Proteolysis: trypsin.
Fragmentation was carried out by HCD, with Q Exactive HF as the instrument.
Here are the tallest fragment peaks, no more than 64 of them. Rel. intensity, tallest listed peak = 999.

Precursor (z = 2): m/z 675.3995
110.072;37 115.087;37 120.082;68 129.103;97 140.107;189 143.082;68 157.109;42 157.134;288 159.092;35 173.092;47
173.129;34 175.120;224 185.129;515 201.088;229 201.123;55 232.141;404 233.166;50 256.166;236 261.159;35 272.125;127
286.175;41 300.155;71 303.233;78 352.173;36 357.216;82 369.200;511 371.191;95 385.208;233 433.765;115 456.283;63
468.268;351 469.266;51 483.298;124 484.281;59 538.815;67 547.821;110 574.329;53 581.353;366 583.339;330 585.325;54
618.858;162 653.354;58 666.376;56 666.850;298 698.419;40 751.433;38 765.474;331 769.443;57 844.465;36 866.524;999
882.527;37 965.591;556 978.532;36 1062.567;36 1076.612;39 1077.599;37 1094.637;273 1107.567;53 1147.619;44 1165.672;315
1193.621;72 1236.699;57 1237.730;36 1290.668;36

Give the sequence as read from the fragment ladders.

The 2+ precursor at m/z 675.3995 corresponds to a neutral mass of 1348.784 Da.

y ladder (C-terminus first), start = water + proton (19.018):
y1 175.120: +156.102 = R
y2 232.141: +57.021 = G
y3 369.200: +137.059 = H
y4 468.268: +99.068 = V
y5 581.353: +113.085 = L/I
y? 765.474: +184.121 = maybe A + L/I; order not shown
y? 866.524: +101.050 = T
y? 965.591: +99.067 = V
y? 1094.637: +129.046 = E
y? 1165.672: +71.035 = A
y? 1236.699: +71.027 = A
The whole peptide (MH+) lies 113.09 above the last y ion, matching L/I

Take a proton (1.007) as the start and read the b series from the N-terminus:
b2 185.129: +184.122 = maybe A + L/I; order not shown
b3 256.166: +71.037 = A
b4 385.208: +129.042 = E
b5 484.281: +99.073 = V
b6 585.325: +101.044 = T
b? 769.443: +184.118 = maybe A + L/I; order not shown
b? 882.527: +113.084 = L/I

These singly charged ions give only part of the sequence: LAAEVT[184.118]LVHGR. L = Leu or Ile.

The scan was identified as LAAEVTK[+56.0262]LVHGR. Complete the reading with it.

- K[+56.0262]: calculated 184.121, observed 184.118
Whole peptide: calculated 1348.783 Da, measured 1348.784.

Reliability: 90%
Peaks accounted for: [(866.52, "y7"), (965.59, "y8"), (185.13, "b2"), (369.20, "y3"), (232.14, "y2"), (581.35, "y5"), (468.27, "y4"), (765.47, "y6"), (583.34, "y10²⁺"), (1165.67, "y10"), (157.13, "a2"), (1094.64, "y9"), (256.17, "b3"), (385.21, "b4"), (201.09, "internal AE"), (175.12, "y1"), (618.86, "y11²⁺"), (272.13, "internal AAE"), (483.30, "y8²⁺"), (433.77, "y7²⁺"), (547.82, "y9²⁺"), (371.19, "internal AAEV"), (357.22, "a4"), (300.16, "internal AEV"), (143.08, "internal AA"), (538.82, "y9-H2O²⁺"), (456.28, "a5"), (484.28, "b5"), (769.44, "b7"), (1236.70, "y11"), (201.12, "internal VT"), (585.33, "b6"), (574.33, "y10-H2O²⁺"), (173.09, "internal AE-CO"), (157.11, "y1-H2O"), (286.18, "internal TK[+56.0262]"), (751.43, "b7-H2O"), (882.53, "b8"), (1077.60, "y9-NH3"), (110.07, "imm H"), (115.09, "internal AA-CO"), (352.17, "y3-NH3"), (173.13, "internal VT-CO")]